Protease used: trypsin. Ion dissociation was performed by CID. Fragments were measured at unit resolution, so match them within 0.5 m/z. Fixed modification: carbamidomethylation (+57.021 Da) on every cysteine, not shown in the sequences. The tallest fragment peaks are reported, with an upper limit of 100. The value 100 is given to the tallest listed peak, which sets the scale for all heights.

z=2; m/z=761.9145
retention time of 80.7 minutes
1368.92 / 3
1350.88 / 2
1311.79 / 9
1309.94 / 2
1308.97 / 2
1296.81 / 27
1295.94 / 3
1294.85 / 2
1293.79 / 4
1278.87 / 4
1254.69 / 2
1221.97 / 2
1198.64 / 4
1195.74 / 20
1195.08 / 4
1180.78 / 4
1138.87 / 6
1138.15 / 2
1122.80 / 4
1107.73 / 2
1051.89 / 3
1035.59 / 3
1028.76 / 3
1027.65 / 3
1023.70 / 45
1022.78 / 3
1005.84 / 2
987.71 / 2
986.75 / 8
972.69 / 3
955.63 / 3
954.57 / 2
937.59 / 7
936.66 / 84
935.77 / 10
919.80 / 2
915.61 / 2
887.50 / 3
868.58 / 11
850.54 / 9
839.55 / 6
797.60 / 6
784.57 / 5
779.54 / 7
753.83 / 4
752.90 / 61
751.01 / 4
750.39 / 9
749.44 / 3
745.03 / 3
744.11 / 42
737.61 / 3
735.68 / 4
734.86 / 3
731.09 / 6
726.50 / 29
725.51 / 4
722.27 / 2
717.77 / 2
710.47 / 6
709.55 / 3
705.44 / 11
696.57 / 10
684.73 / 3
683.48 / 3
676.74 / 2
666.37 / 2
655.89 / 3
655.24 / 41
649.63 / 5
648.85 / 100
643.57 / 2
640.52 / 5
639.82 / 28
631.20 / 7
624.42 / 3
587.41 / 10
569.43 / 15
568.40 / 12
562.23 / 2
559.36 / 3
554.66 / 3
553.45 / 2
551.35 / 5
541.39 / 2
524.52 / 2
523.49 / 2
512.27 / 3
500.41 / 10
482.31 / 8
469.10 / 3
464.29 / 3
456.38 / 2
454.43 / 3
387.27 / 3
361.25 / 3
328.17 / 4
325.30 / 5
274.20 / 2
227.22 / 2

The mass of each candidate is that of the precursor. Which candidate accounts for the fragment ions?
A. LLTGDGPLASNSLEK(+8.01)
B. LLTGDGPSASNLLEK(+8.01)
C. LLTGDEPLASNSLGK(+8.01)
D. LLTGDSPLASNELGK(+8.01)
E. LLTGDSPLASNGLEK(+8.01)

Answer: D, LLTGDSPLASNELGK(+8.01). b and y ions matched: 12 for A, 13 for B, 19 for C, 27 for D and 24 for E.

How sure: 99%
Fragment matches:
325.30: y3+
454.43: y4+
568.40: y5+
726.50: y7+
839.55: y8+
936.66: y9+
1023.70: y10+
1195.74: y12+
1296.81: y13+
648.85: y13++
705.44: y14++
227.22: b2+
500.41: b5+
587.41: b6+
797.60: b8+
868.58: b9+
955.63: b10+
1198.64: b12+
1311.79: b13+
1368.92: b14+
551.35: y5-NH3+
709.55: y7-NH3+
696.57: y14-H2O++
482.31: b5-H2O+
569.43: b6-H2O+
666.37: b7-H2O+
779.54: b8-H2O+
850.54: b9-H2O+
1180.78: b12-H2O+
1293.79: b13-H2O+
1350.88: b14-H2O+
559.36: a6+
752.90: p-H2O++